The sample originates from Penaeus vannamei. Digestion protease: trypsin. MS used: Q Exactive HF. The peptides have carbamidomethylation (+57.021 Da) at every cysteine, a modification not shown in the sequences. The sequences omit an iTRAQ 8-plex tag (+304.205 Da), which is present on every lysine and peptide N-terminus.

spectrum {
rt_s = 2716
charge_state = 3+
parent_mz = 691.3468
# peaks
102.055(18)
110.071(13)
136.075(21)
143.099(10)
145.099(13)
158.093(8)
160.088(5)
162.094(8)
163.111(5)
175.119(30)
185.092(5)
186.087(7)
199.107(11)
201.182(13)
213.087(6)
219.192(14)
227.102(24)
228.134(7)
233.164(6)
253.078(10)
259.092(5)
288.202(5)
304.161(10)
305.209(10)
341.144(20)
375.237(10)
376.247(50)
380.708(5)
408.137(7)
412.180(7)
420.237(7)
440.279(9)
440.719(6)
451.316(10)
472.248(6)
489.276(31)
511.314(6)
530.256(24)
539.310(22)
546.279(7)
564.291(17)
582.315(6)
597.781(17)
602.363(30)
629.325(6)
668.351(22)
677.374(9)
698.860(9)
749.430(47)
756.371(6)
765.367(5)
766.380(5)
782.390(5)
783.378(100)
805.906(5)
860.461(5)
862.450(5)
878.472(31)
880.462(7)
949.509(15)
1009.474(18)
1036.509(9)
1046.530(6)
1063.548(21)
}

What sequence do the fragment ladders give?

Taking the precursor at m/z 691.3468 with its charge of 3+, we get a neutral mass of 2071.019 Da.

y ladder from the C-terminus, baseline water + proton = 19.018:
y1 175.119: +156.101 = R
y2 288.202: +113.083 = L/I
y3 375.237: +87.035 = S
y4 489.276: +114.039 = N
y5 602.363: +113.087 = L/I
y6 749.430: +147.067 = F
y7 878.472: +129.042 = E
y8 949.509: +71.037 = A
y9 1063.548: +114.039 = N
From the last y ion to the intact peptide (MH+): 1008.48 = an open gap

b ladder (N-terminus first), start = proton (1.007):
b1 376.247: +375.240 = A with the terminal +304.21
b2 539.310: +163.063 = Y
b3 668.351: +129.041 = E
b4 783.378: +115.027 = D
b6 1009.474: +226.096 = a gap that fits E + P (order open)

What the steps support is AYED<226.096>NAEFLNSLR; they leave the rest open. L = Leu or Ile.

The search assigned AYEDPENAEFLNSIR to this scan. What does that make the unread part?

- PE: calculated 226.095, observed 226.096
The whole peptide comes to 2071.017 Da, against 2071.019 measured.

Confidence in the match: 0.99
Peak labels:
102.055  imm. E
136.075  imm. Y
158.093  y1-NH3
175.119  y1
185.092  int(DP-CO)
186.087  int(NA)
199.107  int(PE-CO)
213.087  int(DP)
227.102  int(PE)
228.134  int(LN)
288.202  y2
305.209  intact tag
341.144  int(PEN)
375.237  y3
376.247  b1
408.137  int(YED)
412.180  int(PENA)
472.248  y4-NH3
489.276  y4
511.314  a2
539.310  b2
602.363  y5
668.351  b3
749.430  y6
765.367  b4-H2O
783.378  b4
860.461  y7-H2O
878.472  y7
949.509  y8
1009.474  b6
1036.509  precursor(2+)
1046.530  y9-NH3
1063.548  y9